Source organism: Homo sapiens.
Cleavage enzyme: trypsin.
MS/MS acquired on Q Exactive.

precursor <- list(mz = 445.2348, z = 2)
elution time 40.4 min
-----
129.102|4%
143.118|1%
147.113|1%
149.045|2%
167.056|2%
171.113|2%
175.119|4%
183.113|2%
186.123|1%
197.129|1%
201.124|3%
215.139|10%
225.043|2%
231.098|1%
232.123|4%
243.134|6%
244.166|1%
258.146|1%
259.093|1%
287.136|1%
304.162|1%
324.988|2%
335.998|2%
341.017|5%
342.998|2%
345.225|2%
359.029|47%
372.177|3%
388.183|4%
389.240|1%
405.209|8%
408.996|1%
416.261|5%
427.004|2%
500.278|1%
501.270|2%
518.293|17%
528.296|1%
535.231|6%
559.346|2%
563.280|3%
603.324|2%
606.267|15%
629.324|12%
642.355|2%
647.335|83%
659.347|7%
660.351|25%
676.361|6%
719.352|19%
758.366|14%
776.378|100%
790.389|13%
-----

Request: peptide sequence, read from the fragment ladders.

The precursor ion (m/z 445.2348, charge 2+) has a neutral mass of 888.455 Da.

y series, C-terminal end first, starting from the mass of water plus a proton (19.018):
y1 175.119: +156.101 = R
y2 304.162: +129.043 = E
y3 405.209: +101.047 = T
y4 518.293: +113.084 = L/I
y5 647.335: +129.042 = E
y6 776.378: +129.043 = maybe E
From the final y ion to the whole peptide (MH+): 113.08 = L/I

The b-ion series, read from the N-terminus, with a start of 1.007 (one proton):
b2 243.134: +242.127 = a gap consistent with E + L/I, or K + N
b3 372.177: +129.043 = E

From these steps alone: L{129.043}ELTER. Mass does not tell L from I, so L stands for either.

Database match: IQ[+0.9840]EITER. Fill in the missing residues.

- Q[+0.9840]: calculated 129.043, observed 129.043
Total: 888.455 Da calculated, 888.455 Da from the precursor.

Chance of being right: 99%
Ion assignments:
776.378 y6
647.335 y5
518.293 y4
758.366 y6-H2O
629.324 y5-H2O
215.139 a2
405.209 y3
243.134 b2
175.119 y1
388.183 y3-NH3
372.177 b3
501.270 y4-NH3
259.093 internal-Q[+0.9840]E
231.098 internal-TE
304.162 y2
500.278 y4-H2O
287.136 y2-NH3